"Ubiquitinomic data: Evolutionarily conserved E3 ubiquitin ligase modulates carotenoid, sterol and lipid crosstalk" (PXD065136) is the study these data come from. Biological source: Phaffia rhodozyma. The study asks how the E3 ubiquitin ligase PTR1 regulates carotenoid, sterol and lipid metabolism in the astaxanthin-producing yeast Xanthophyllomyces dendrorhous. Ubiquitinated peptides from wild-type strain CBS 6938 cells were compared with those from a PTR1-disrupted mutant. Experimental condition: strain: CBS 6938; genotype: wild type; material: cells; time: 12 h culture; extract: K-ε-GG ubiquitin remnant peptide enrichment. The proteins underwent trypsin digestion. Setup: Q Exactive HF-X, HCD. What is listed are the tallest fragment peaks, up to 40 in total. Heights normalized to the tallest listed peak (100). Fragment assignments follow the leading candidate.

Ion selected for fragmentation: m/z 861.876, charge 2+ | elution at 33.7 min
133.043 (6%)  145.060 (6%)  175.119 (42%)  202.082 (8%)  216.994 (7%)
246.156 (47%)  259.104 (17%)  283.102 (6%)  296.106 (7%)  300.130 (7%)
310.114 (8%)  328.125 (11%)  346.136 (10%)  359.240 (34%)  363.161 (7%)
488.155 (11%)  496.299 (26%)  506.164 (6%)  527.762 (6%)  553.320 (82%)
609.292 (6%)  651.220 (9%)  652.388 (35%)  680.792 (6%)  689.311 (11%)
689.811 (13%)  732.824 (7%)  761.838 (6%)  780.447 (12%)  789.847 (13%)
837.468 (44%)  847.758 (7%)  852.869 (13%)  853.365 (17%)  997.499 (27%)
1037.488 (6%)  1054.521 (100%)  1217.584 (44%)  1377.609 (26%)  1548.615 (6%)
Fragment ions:
175.119: y1 +R
246.156: y2 +A
359.240: y3 +L
496.299: y4 +H
553.320: y5 +G
652.388: y6 +V
780.447: y7 +Q
837.468: y8 +G
997.499: y9 +C(+57.02)
1054.521: y10 +G
527.762: y10++
1217.584: y11 +Y
609.292: y11++
1377.609: y12 +C(+57.02)
689.311: y12++
732.824: y13++ +S
789.847: y15++ +GG
145.060: b2 +SG
202.082: b3 +G
259.104: b4 +G
346.136: b5 +S
506.164: b6 +C(+57.02)
1037.488: y10-NH3
680.792: y12-NH3++
328.125: b5-H2O
488.155: b6-H2O
651.220: b7-H2O
852.869: parent-H2O++
853.365: parent-NH3++
133.043: Imm-C(cam)
689.811: y12++ M+1
Top hit: SGGGSC(+57.02)YGC(+57.02)GQVGHLAR (confidence 99%)
Share of listed intensity explained: 92%; Bonds covered: 15 of 16; From protein: Zinc knuckle domain protein (A0A0F7SHP6); Cleavage: one end was not made by the enzyme; Order not fixed by the main ion series: S1-G2